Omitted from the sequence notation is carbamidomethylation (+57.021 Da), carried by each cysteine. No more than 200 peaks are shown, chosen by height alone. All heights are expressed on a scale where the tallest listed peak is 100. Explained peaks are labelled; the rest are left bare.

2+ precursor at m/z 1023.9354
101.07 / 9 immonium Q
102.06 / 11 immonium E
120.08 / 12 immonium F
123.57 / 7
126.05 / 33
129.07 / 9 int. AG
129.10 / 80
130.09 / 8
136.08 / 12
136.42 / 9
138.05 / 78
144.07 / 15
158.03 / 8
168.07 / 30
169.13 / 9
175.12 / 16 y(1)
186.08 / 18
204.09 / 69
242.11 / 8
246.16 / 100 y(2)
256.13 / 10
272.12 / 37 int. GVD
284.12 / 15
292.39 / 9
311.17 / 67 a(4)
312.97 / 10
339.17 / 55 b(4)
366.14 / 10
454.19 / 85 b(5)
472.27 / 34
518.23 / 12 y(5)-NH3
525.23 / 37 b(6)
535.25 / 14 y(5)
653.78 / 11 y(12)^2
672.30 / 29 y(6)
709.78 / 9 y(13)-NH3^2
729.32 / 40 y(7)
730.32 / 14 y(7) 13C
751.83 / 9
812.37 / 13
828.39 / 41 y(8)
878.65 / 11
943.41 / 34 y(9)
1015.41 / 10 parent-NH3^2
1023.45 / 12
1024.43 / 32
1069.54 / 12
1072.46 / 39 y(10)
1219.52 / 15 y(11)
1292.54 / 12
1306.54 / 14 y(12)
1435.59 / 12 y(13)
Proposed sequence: (-17.03)-QAGVDASESFEDVGHSSDAR 99%
Mods: cyclisation to pyroglutamate on the N-terminus | Molecular formula: C83H123N25O36 | Theoretical neutral mass: 2045.8563 Da | Explained intensity: 56% | Observed mass: 2045.856 Da

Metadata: The sample was sourced from Homo sapiens. Experimental condition: run type: fraction series; material: post-mortem brain tissue; clinical group: dementia; fraction: ERLIC fraction 18. Fragmentation type: HCD.